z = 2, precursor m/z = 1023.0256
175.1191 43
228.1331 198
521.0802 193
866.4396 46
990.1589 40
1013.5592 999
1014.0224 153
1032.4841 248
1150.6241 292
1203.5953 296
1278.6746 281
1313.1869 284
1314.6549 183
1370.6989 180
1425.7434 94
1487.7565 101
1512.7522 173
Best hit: TGGVFASFGAHPSLEVALER, 0.90
Mods: none; Precursor mass error: -0.6 ppm; Backbone bonds with an ion: 5 of 19; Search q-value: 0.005
Ion assignments: y1 175.1191, y9 1013.5592, y10 1150.6241, y12 1278.6746, y13 1425.7434, b11 1032.4841, precursor-H2O(2+) 1014.0224

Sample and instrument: The biological source of the sample is Pseudomonas putida KT2440. The sample: strain: PaW85 (KT2440 isogenic); material: whole cells; genotype: wild type; medium: M9 glucose + casamino acids; time: mid-log phase. The peptides result from digestion with trypsin. Instrument of acquisition: LTQ Orbitrap XL.